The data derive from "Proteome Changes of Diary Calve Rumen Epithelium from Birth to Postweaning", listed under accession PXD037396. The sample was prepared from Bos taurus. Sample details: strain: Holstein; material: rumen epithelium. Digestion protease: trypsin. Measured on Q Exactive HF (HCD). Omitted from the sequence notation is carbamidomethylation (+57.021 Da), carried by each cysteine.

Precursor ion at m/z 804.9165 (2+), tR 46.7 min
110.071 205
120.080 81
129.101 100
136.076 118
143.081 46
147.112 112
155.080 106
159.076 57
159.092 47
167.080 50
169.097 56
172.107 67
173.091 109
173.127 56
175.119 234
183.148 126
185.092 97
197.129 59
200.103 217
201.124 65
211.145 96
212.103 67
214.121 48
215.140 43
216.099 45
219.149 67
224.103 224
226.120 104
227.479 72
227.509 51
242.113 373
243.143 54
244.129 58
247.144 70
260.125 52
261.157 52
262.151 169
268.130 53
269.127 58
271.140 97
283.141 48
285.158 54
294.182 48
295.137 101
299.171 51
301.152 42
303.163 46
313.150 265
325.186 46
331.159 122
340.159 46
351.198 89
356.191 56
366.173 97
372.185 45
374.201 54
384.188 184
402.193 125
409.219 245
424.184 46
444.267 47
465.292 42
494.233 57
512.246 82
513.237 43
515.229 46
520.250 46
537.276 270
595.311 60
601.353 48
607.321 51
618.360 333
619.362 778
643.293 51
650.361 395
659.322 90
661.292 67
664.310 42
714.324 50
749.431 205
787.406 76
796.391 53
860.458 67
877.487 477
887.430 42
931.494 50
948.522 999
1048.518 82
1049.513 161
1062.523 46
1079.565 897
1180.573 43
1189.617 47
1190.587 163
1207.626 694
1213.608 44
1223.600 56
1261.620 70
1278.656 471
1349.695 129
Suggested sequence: GTTAAQMAQVLQFSR
Assignment confidence: confident
Modifications: none; Formula: C68H113N21O22S; Calculated mass: 1607.8090 Da; Mass error: +5.9 ppm; Matched intensity: 63%; Backbone bonds with an ion: 13 of 14; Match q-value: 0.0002; Observed mass: 1607.818 Da
Peak identities:
y8: 948.52
y9: 1079.57
y10: 1207.63
y7: 877.49
y11: 1278.66
y5: 650.36
b3-H2O: 242.11
y4: 537.28
b4-H2O: 313.15
y3: 409.22
y1: 175.12
int(AQ): 200.10
y6: 749.43
b5-H2O: 384.19
y2: 262.15
y10-NH3: 1190.59
y12: 1349.70
b5: 402.19
b4: 331.16
int(TA): 173.09
int(TA-H2O): 155.08
int(TAA-H2O): 226.12
int(AAQ): 271.14
b6-H2O: 512.25
immonium F: 120.08
y11-NH3: 1261.62
int(AQ-CO): 172.11
b7: 661.29
y7-NH3: 860.46
y10-H2O++: 595.31
int(TAA): 244.13
b2: 159.08
a5: 374.20
precursor-NH3++: 796.39
b3: 260.13
int(AQV): 299.17
b7-H2O: 643.29
b8-H2O: 714.32
y8-NH3: 931.49
y10-H2O: 1189.62
y4-NH3: 520.25
y9-NH3: 1062.52
int(AA): 143.08
int(TAAQ): 372.19
b6-NH3: 513.24